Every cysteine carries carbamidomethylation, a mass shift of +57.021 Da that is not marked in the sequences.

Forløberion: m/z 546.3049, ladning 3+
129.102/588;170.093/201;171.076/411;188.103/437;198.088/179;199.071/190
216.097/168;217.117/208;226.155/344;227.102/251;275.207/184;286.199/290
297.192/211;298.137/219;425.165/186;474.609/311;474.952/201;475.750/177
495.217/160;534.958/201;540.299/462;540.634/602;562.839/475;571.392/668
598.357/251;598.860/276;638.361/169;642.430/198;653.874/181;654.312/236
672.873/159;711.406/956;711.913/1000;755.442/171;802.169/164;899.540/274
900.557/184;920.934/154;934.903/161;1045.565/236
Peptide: QSPEAPKQEAPAKKK
Probability: 99%
Backbone bonds with an ion: 6 of 14 | Protein: Ribosome-binding protein 1 (RRBP1, Q9P2E9) | Taxon: Homo sapiens | Order not shown by the fragments: Q1-S2, P3-E4, P6-E9, P11-K13
Peaks accounted for: 129.102 is y1-18; 188.103 is a2; 198.088 is b2-18; 199.071 is b2-17; 216.097 is b2; 226.155 is int(PK); 227.102 is int(PE); 275.207 is y2; 286.199 is y5^2; 297.192 is int(APK); 298.137 is int(PEA); 425.165 is b4-17; 474.609 is y13^3; 495.217 is b5-18; 540.299 is parent-18^3; 540.634 is parent-17^3; 562.839 is y10^2; 571.392 is y5; 598.357 is y11^2; 598.860 is y11^2 13C; 642.430 is y6; 653.874 is y12-18^2; 711.406 is y13^2; 711.913 is y13^2 13C

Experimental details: Species sampled: Homo sapiens. For these spectra the fragmentation method was HCD.